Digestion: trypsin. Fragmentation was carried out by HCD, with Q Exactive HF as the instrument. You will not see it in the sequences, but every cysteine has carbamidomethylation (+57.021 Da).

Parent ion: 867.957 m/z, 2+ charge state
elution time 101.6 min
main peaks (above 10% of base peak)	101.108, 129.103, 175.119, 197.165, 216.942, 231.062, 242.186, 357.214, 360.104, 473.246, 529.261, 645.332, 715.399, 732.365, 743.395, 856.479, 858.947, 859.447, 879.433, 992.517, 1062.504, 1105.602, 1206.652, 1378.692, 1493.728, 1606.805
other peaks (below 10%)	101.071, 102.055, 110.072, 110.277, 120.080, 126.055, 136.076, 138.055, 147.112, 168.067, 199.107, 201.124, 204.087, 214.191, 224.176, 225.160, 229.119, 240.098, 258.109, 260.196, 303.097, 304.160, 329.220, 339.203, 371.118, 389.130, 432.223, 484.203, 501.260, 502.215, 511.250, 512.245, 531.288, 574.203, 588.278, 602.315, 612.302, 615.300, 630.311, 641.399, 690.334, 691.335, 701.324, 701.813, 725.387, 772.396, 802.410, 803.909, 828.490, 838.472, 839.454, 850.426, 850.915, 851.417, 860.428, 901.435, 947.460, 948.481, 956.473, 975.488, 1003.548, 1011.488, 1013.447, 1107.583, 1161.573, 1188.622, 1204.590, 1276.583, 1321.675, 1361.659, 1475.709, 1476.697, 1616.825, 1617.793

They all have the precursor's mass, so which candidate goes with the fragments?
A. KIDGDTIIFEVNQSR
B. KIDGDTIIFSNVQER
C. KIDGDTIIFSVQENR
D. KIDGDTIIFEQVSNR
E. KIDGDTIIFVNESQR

B
Matched b and y ions per candidate: 18 for A, 22 for B, 19 for C, 18 for D and 18 for E.

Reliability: 0.99
Assigned peaks:
ion	m/z
imm(Q)	101.071
a1	101.108
imm(E)	102.055
imm(F)	120.080
y1	175.119
int(ID-28)	201.124
a2	214.191
b2-18	224.176
b2-17	225.160
int(ID)	229.119
int(QE-18)	240.098
b2	242.186
int(QE)	258.109
y2	304.160
a3	329.220
b3-18	339.203
b3	357.214
int(DGDT)	389.130
y3	432.223
b5-18	511.250
b5	529.261
y4	531.288
a6	602.315
b6-18	612.302
b6	630.311
y5	645.332
a7	715.399
b7-18	725.387
y6	732.365
b7	743.395
y14(2+)	803.909
a8	828.490
b8-18	838.472
b8-17	839.454
b8	856.479
precursor-18(2+)	858.947
precursor-17(2+)	859.447
y7	879.433
y8-17	975.488
y8	992.517
b9	1003.548
y9	1105.602
y10	1206.652
y11	1321.675
y12-17	1361.659
y12	1378.692
y13-18	1475.709
y13-17	1476.697
y13	1493.728
y14	1606.805